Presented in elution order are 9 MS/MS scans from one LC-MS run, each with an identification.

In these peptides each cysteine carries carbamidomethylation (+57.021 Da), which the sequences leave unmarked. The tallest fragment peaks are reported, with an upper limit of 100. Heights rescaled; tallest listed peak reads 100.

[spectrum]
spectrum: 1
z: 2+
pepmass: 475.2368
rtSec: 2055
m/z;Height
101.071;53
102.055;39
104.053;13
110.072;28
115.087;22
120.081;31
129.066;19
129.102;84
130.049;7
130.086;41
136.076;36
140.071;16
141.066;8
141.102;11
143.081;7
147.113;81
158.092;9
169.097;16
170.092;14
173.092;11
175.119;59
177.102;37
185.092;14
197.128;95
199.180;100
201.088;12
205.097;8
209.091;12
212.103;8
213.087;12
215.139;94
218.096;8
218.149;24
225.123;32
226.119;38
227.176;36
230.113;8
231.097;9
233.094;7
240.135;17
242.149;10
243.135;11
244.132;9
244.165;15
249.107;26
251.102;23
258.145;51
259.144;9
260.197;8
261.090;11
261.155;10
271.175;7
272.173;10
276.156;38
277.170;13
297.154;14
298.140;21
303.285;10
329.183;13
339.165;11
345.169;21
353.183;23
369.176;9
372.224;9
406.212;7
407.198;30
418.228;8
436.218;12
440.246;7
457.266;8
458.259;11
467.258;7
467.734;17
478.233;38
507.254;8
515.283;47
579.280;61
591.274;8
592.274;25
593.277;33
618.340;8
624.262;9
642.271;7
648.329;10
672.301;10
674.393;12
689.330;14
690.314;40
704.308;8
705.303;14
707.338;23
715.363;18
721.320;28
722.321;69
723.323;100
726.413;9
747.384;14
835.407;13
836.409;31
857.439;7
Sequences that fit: {"ELQTAMEK": "very strong, 99%"}
Elemental formula: C39H68N10O15S
Calculated monoisotopic mass: 948.4586 Da
Precursor mass error: +0.4 ppm
Intensity explained: 34%
Measured neutral mass: 948.459 Da
Order taken from the database: E1-L2
Assigned peaks:
ion	m/z
y1	147.113
y2	276.156
y3	407.198
y4	478.233
y5	579.280
y6	707.338
b2	243.135
y1-18	129.102
y1-17	130.086
y2-18	258.145
y6-18	689.330
y6-17	690.314
y6-18(2+)	345.169
b2-18	225.123
b3-18	353.183
a1	102.055
a2	215.139
Imm-Q	101.071
Imm-M	104.053

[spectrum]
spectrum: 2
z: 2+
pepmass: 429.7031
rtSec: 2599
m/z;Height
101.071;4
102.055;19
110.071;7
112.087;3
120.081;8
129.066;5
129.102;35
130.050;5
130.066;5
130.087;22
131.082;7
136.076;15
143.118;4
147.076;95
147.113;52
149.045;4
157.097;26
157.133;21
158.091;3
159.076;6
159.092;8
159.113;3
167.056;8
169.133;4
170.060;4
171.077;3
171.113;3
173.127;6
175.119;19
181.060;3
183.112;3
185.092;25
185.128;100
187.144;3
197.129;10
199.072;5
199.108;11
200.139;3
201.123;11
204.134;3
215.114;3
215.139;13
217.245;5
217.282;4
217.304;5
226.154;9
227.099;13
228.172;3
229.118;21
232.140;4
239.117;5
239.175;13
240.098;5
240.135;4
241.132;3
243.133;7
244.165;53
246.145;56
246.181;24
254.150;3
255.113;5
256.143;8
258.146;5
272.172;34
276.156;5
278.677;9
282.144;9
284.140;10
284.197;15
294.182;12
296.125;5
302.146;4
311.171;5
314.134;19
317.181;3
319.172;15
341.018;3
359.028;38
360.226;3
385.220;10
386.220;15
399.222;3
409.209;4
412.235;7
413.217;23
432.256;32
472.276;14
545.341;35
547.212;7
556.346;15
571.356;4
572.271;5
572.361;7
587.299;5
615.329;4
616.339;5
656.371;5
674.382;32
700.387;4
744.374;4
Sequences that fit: {"QSAYDFK": "strong, 90%"}
Elemental formula: C39H55N9O13
Calculated monoisotopic mass: 857.3919 Da
Precursor mass error: -0.3 ppm
Intensity explained: 13%
Measured neutral mass: 857.392 Da
Order taken from the database: Q1-A3
Assigned peaks:
ion	m/z
y1	147.113
y2	294.182
y3	409.209
y4	572.271
y1-18	129.102
y1-17	130.087
b2-17	199.072
b5-18	547.212
a1	101.071
Imm-F	120.081
Imm-Y	136.076

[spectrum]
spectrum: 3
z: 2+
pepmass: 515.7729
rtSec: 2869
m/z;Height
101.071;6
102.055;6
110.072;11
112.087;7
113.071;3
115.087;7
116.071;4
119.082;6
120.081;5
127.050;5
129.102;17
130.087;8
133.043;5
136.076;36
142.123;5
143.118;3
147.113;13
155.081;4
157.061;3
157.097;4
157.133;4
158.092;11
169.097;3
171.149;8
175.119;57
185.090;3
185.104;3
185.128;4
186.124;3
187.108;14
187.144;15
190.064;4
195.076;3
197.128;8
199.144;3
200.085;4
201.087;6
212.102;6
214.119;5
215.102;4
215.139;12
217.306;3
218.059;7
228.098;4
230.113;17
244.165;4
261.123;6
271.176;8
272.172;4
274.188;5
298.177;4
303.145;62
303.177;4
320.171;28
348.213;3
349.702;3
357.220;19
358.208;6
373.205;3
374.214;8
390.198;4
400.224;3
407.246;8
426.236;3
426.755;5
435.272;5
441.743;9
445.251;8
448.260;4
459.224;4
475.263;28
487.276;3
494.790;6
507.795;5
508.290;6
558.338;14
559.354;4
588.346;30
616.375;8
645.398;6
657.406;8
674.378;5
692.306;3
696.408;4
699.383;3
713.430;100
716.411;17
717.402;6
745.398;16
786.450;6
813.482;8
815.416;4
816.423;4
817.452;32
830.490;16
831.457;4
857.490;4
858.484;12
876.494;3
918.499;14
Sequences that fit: {"CGPASVQAIK": "strong, 90%"}
Elemental formula: C43H75N13O14S
Calculated monoisotopic mass: 1029.5277 Da
Precursor mass error: +3.4 ppm
Intensity explained: 8%
Measured neutral mass: 1029.531 Da
Order taken from the database: C1-G2, P3-A4, S5-I9
Assigned peaks:
ion	m/z
y1	147.113
y6	645.398
y8	813.482
y8(2+)	407.246
b2	218.059
y1-18	129.102
y1-17	130.087
a1	133.043
a2	190.064
Imm-Q	101.071
Probably mixed in: SSAEVIAQAR (2+, m/z 516.28): y1 175.119, y3 374.214, y4 445.251, y5 558.338, y6 657.406, y7 786.450

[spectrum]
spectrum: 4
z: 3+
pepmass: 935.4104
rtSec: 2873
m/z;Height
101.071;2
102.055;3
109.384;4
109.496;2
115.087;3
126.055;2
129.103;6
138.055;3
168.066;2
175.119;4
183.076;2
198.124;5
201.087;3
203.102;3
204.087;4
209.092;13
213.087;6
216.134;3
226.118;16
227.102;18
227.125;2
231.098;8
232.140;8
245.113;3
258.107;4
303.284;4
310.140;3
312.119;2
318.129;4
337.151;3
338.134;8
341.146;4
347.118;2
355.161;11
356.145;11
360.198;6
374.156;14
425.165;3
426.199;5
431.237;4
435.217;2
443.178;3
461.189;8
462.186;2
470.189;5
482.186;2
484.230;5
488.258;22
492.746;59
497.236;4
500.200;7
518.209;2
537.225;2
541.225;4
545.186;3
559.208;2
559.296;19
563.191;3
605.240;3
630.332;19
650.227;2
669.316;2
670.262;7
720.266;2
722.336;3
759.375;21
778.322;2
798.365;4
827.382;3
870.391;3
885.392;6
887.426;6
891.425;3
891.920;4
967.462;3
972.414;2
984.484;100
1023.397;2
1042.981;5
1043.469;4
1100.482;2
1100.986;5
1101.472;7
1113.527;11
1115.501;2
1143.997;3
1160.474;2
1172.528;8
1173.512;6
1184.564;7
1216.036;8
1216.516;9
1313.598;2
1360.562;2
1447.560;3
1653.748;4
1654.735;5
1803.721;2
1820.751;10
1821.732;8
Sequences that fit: {"[+42.0106]-TTESGSDSESKPDQEAEPQEAAGAQGR": "very strong, 99%"}
Elemental formula: C110H174N34O52
Calculated monoisotopic mass: 2803.2016 Da
Precursor mass error: +2.8 ppm
Intensity explained: 76%
Measured neutral mass: 2803.209 Da
Order taken from the database: T1-T2, S8-S10, P12-Q14
Assigned peaks:
ion	m/z
y1	175.119
y2	232.140
y3	360.198
y4	431.237
y5	488.258
y6	559.296
y7	630.332
y8	759.375
y9	887.426
y10	984.484
y10(2+)	492.746
y11	1113.527
y12	1184.564
y13	1313.598
y16	1653.748
y16(2+)	827.382
y17(2+)	891.425
y20(2+)	1042.981
y21(2+)	1100.482
y22(2+)	1143.997
y23(2+)	1172.528
y24(2+)	1216.036
b2	245.113
b3	374.156
b4	461.189
b5	518.209
b6	605.240
b7	720.266
y9-18(2+)	435.217
y10-17	967.462
y10-17(2+)	484.230
b2-18	227.102
b3-18	356.145
b4-18	443.178
b5-18	500.200
b17-17	1803.721
int. EA-18	183.076
int. PQ-28	198.124
int. EA	201.087
int. TE-28	203.102
int. PD	213.087
int. SK	216.134
int. PQ	226.118
int. TE	231.098
int. QE	258.107
int. TES	318.129
int. EPQ-18	337.151
int. PDQ	341.146
int. SGSD	347.118
int. EPQ	355.161
int. AEPQ	426.199
int. PDQE	470.189
int. PQEAA	497.236
int. PDQEA	541.225
Imm-Q	101.071
Imm-E	102.055
y17(2+) isotope	891.920
y21(2+) isotope	1100.986

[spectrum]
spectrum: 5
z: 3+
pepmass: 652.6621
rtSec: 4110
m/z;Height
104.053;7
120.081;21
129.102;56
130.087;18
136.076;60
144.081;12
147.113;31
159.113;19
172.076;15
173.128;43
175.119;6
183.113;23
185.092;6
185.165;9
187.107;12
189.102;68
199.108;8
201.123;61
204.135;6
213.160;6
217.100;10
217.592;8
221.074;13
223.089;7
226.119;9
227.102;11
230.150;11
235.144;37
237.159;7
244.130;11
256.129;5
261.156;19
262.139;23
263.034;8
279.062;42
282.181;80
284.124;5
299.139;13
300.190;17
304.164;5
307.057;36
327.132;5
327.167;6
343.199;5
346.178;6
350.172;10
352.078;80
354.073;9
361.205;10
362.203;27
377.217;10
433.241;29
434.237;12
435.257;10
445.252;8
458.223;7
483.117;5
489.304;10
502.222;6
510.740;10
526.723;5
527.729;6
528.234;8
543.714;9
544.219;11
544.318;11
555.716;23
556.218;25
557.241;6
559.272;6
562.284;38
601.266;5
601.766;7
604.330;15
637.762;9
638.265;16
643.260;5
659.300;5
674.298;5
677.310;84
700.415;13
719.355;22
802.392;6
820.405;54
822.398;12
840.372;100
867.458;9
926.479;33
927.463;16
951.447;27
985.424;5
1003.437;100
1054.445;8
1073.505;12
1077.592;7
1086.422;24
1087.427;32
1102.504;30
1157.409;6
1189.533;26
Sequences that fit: {"AATTEPETTQPEGVVVNGR": "strong, 90%"}
Elemental formula: C81H134N24O32
Calculated monoisotopic mass: 1954.9596 Da
Precursor mass error: +2.5 ppm
Intensity explained: 4%
Measured neutral mass: 1954.964 Da
Order taken from the database: A1-T3, T4-E12, G13-V14, N17-G18
Assigned peaks:
ion	m/z
y1	175.119
y3	346.178
y4	445.252
y5	544.318
y7	700.415
b3	244.130
b3-18	226.119
b4-18	327.167

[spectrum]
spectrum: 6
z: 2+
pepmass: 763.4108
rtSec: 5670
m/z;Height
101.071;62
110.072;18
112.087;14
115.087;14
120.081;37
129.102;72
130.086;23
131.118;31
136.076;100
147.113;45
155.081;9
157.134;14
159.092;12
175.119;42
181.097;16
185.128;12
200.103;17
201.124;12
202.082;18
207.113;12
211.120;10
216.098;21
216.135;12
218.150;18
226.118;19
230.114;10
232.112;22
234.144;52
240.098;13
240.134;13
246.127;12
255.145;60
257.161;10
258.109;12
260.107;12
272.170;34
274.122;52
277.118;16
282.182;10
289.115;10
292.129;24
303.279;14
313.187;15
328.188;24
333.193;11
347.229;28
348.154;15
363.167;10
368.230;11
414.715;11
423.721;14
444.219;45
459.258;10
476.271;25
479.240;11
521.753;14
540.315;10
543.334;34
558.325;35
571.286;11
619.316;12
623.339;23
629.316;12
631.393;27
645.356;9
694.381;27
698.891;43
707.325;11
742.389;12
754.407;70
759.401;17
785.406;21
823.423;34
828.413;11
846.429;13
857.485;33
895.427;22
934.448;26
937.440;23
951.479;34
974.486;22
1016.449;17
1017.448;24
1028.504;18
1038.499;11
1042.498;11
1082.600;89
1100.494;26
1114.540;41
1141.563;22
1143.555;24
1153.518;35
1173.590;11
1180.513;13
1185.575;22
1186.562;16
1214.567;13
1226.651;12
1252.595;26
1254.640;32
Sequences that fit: {"ESARPQPEFVLPR": "very strong, 99%"}
Elemental formula: C68H108N20O20
Calculated monoisotopic mass: 1524.8049 Da
Precursor mass error: +1.4 ppm
Intensity explained: 30%
Measured neutral mass: 1524.807 Da
Order taken from the database: S2-R4, P5-Q6, P7-E8
Assigned peaks:
ion	m/z
y1	175.119
y2	272.170
y5	631.393
y7	857.485
y9	1082.600
y12(2+)	698.891
b4	444.219
b8	895.427
b9	1042.498
b9(2+)	521.753
b10	1141.563
b10(2+)	571.286
b11	1254.640
y2-17	255.145
y3-17	368.230
b11-17(2+)	619.316
a11	1226.651
p-18(2+)	754.407
Imm-Q	101.071
Imm-R-17	112.087
Imm-F	120.081

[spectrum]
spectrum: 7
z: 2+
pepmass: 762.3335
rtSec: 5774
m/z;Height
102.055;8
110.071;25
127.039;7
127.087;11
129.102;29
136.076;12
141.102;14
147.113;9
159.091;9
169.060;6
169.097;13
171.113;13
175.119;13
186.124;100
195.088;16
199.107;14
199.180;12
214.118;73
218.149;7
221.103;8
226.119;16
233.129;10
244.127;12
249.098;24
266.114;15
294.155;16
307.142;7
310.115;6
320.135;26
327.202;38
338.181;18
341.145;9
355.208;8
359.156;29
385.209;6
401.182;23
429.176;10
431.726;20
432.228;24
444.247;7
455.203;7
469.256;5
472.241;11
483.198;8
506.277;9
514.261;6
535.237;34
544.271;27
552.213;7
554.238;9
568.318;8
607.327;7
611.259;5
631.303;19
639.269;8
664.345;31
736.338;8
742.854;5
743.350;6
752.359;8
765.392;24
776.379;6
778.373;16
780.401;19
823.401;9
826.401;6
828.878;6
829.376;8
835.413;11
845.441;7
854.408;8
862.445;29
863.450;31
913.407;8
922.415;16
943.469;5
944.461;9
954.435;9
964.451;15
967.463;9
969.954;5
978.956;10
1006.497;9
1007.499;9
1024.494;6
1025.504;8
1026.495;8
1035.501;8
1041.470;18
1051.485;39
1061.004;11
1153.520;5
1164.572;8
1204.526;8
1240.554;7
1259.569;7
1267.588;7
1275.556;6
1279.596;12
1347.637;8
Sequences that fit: {"[-17.0265]-QHAYSMALGEDYR": "strong, 90%"}
Elemental formula: C66H94N18O22S
Calculated monoisotopic mass: 1522.6511 Da
Precursor mass error: +0.9 ppm
Intensity explained: 16%
Measured neutral mass: 1522.652 Da
Order taken from the database: Q1-H2, G9-D11
Assigned peaks:
ion	m/z
y1	175.119
y2	338.181
y5	639.269
y6	752.359
y7	823.401
y8	954.435
y9	1041.470
y10	1204.526
y11	1275.556
b2	249.098
b3	320.135
b4	483.198
b5-18	552.213
a2	221.103
a4	455.203
Imm-E	102.055
Imm-H	110.071
Imm-Y	136.076
Probably mixed in: DKDISWFSPNGEK (2+, m/z 761.86): y1 147.113, b2 244.127, b3 359.156, b4 472.241, y5 544.271, y6 631.303, y7 778.373, y8 964.451, y9 1051.485, y10 1164.572, y11 1279.596

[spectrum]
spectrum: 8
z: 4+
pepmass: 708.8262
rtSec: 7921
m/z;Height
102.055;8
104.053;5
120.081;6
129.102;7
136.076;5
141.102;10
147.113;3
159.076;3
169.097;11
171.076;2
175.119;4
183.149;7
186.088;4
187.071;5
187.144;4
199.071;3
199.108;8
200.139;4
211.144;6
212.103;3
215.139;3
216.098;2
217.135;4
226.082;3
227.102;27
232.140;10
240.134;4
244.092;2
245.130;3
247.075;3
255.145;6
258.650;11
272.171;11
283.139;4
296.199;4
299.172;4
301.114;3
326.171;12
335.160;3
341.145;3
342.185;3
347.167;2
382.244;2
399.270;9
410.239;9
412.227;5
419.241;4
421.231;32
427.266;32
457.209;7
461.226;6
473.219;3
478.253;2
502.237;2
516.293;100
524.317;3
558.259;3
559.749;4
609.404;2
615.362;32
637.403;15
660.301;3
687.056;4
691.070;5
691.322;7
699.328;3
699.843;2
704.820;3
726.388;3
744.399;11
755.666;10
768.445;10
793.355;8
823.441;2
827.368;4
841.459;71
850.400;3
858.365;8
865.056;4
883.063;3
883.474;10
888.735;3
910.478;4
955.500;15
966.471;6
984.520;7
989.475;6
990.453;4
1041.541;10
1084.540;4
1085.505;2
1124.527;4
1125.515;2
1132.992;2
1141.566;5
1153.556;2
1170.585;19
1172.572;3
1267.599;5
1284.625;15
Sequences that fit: {"APANTLGNDFDLADALDDRNDRDDGR": "strong, 90%"}
Elemental formula: C114H178N38O47
Calculated monoisotopic mass: 2831.2707 Da
Precursor mass error: +1.8 ppm
Intensity explained: 13%
Measured neutral mass: 2831.276 Da
Order taken from the database: N4-T5, G7-D9, F10-D14, A15-D17, R19-D23
Assigned peaks:
ion	m/z
y1	175.119
y2	232.140
y3	347.167
y8(2+)	502.237
y8(3+)	335.160
y9(2+)	559.749
y12(3+)	473.219
y17(3+)	660.301
y20(2+)	1132.992
y20(3+)	755.666
y21(3+)	793.355
y23(3+)	865.056
y24(3+)	888.735
y25(4+)	691.070
b2	169.097
b3	240.134
a2	141.102
Imm-F	120.081
y25(4+) isotope	691.322
Probably mixed in: KANIPIMDTGENPEVPFPR (3+, m/z 709.03): b2 200.139, y2 272.171, y3 419.241, b4 427.266, y4 516.293, b5 524.317, y5 615.362, b6 637.403, y6 744.399, b7 768.445, y7 841.459, b8 883.474, y8 955.500, b9 984.520, b10 1041.541, y9 1084.540, y10 1141.566, b11 1170.585, b12 1284.625

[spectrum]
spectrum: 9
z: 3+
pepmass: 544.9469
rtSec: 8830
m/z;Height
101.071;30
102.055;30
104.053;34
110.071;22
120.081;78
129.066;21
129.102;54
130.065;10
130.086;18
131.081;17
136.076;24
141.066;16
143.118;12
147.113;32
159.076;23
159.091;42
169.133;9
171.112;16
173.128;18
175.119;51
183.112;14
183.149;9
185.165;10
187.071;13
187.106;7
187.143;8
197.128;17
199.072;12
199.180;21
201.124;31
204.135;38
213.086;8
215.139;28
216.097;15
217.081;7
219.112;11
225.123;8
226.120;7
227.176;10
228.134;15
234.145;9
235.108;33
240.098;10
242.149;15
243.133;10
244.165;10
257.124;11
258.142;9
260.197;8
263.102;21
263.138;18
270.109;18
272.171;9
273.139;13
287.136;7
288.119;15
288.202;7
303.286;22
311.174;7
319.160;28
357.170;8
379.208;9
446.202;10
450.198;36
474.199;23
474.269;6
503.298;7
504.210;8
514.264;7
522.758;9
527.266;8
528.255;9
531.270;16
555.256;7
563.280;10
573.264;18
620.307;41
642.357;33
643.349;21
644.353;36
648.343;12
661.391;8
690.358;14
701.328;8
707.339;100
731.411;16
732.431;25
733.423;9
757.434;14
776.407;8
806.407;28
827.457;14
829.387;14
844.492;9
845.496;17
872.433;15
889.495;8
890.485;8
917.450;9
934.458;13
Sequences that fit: {"FAEAPSCLIIQMPR": "very strong, 99%"}
Elemental formula: C72H117N19O20S2
Calculated monoisotopic mass: 1631.8164 Da
Precursor mass error: +1.5 ppm
Intensity explained: 17%
Measured neutral mass: 1631.819 Da
Order taken from the database: F1-A2, E3-L8, Q11-M12
Assigned peaks:
ion	m/z
y1	175.119
y2	272.171
y4	531.270
y5	644.353
y6	757.434
b2	219.112
Imm-Q	101.071
Imm-E	102.055
Imm-M	104.053
Imm-F	120.081

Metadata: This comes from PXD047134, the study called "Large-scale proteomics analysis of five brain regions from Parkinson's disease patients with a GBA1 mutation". The origin of the sample is Homo sapiens. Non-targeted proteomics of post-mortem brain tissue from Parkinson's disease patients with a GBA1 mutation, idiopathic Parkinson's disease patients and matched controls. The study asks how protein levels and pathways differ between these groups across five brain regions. The sample: material: brain tissue; clinical group: idiopathic Parkinson's disease. The protease here was trypsin. These are HCD spectra acquired on Q Exactive HF.